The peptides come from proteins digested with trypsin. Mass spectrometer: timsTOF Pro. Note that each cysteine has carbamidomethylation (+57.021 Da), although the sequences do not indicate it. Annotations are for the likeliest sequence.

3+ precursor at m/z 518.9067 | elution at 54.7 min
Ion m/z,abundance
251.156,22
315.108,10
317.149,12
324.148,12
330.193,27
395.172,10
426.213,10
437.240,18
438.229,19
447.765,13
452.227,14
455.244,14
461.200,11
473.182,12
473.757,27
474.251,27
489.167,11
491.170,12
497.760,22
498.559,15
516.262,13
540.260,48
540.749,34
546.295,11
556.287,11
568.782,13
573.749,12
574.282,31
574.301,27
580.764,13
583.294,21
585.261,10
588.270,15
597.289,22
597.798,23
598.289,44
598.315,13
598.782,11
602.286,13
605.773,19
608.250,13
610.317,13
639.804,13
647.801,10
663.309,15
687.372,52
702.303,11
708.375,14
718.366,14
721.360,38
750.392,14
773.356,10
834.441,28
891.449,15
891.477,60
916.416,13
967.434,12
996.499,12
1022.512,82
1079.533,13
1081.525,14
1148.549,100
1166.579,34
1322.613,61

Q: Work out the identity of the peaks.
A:
- 540.26: b9²⁺
- 546.30: a4
- 556.29: b4-H2O
- 574.28: b4
- 597.29: b10²⁺
- 687.37: b5
- 834.44: b6
- 891.45: b7
- 1022.51: b8
- 1079.53: b9
- 1322.61: b11

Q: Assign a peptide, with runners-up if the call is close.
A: IHWHLFGMGNEVD [confident, 99%]

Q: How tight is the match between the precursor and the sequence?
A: -6.6 ppm, based on a calculated m/z of 518.9101.

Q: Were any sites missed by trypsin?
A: No site was missed.

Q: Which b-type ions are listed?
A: b4, b5, b6, b7, b8, b9, b10 and b11.

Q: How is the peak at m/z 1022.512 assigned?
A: m/z 1022.512 is identified as b8, representing the first 8 residues (IHWHLFGM), charge 1+.